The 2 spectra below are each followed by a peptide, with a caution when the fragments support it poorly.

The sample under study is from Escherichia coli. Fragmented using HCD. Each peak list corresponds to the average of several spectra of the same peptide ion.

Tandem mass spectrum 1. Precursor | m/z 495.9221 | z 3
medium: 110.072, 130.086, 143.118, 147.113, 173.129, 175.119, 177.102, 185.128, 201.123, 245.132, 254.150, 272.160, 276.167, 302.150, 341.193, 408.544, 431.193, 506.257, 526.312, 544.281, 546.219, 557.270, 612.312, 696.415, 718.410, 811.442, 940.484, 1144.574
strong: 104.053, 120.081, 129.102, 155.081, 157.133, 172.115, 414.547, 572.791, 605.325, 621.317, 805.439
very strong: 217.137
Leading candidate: MIPGFEDGIKGH(cam)K
ID confidence: 0.55
Other possibilities: MIPGFEDGIK(cam)GHK 0.45
Annotation (first sequence): 104.053 [imm(M)]; 110.072 [imm(H)]; 120.081 [imm(F)]; 129.102 [y(1)-H2O]; 130.086 [y(1)-NH3]; 147.113 [y(1)]; 155.081 [int. PG]; 217.137 [a(2)]; 245.132 [b(2)]; 302.150 [int. PGF]; 341.193 [y(2)]; 414.547 [y(11)^3]; 431.193 [int. PGFE]; 526.312 [y(4)]; 544.281 [y(9)^2]; 546.219 [int. PGFED]; 572.791 [y(10)^2]; 612.312 [y(11)-H2O^2]; 621.317 [y(11)^2]; 696.415 [y(6)]; 811.442 [y(7)]; 940.484 [y(8)]; 1144.574 [y(10)]

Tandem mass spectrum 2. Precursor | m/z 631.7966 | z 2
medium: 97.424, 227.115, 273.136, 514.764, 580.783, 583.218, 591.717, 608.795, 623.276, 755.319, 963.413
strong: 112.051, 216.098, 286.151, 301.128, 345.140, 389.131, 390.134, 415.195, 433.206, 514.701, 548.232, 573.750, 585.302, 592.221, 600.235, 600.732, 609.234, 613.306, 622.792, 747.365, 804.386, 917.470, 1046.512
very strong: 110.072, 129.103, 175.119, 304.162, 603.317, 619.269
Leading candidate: TNELK(cm)ADEER
ID confidence: 0.99
Other possibilities: none in contention
Annotation: 175.119 [y(1)]; 216.098 [b(2)]; 286.151 [y(2)-H2O]; 304.162 [y(2)]; 345.140 [b(3)]; 415.195 [y(3)-H2O]; 433.206 [y(3)]; 548.232 [y(4)]; 619.269 [y(5)]; 622.792 [parent-H2O^2]